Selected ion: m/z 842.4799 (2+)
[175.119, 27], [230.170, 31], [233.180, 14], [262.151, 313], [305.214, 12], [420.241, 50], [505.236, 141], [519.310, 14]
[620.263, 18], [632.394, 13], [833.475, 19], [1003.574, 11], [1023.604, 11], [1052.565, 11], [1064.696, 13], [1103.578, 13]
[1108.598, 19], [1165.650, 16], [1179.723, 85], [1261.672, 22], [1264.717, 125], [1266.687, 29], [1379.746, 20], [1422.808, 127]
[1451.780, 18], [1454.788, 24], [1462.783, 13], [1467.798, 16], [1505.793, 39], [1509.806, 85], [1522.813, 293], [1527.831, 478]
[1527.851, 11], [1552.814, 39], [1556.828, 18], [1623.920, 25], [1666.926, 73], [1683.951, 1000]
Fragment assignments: 175.119 is y1 +R | 262.151 is y2 +S | 505.236 is y4 +QD | 620.263 is y5 +D | 1052.565 is y6 +K[+304.2071] | 1165.650 is y7 +L | 1264.717 is y8 +V | 420.241 is b1 +[+304.2071]-D | 519.310 is b2 +V | 632.394 is b3 +L | 1064.696 is b4 +K[+304.2071] | 1179.723 is b5 +D | 1422.808 is b7 +QD | 833.475 is parent-H2O 2+ | 1683.951 is parent | 305.214 is cleaved tag
Best candidate: [+304.2071]-DVLK[+304.2071]DQDSR (99%)
PTMs: a TMTpro tag on the N-terminus and a TMTpro tag on K4
Precursor error: +0.2 ppm
Matched intensity: 60%
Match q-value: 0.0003
Organism: Python bivittatus
Precursor neutral mass: 1682.945 Da

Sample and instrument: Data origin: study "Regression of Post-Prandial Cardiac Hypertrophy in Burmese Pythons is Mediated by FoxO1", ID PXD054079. Organism(s): Python bivittatus. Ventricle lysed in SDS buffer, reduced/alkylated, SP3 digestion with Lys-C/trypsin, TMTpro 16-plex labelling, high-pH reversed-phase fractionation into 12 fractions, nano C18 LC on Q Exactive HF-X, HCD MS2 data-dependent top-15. The protein sample was treated with trypsin for digestion. Acquired on Q Exactive HF-X. Fragments with a clear isotope pattern were recalculated as singly charged ions.